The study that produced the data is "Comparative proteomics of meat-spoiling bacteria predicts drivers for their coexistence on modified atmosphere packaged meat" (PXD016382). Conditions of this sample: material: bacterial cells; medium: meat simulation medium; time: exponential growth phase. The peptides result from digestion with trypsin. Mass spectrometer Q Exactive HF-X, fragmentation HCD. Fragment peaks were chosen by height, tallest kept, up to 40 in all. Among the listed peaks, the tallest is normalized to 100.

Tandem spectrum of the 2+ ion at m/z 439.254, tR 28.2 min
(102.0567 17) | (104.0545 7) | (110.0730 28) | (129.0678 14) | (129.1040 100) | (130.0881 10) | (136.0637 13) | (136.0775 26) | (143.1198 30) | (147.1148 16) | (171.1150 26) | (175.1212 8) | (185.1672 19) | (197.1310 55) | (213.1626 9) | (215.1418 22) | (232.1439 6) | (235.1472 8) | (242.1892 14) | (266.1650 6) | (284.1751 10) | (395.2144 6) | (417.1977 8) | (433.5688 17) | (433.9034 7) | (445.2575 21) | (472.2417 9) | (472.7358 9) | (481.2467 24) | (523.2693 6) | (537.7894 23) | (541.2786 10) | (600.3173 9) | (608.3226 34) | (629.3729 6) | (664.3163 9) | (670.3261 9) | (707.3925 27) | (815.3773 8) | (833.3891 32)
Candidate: AVVYAAQR
Confidence: 98%
Theoretical neutral mass: 876.4818 Da | Intensity explained: 26% | Bonds covered: 4 of 7 | Precursor neutral mass: 876.493 Da | Specificity: one end was not made by the enzyme
Fragment assignments: 136.0775 (imm. Y), 143.1198 (a2), 171.1150 (b2), 175.1212 (y1), 242.1892 (a3), 445.2575 (y4), 608.3226 (y5), 707.3925 (y6)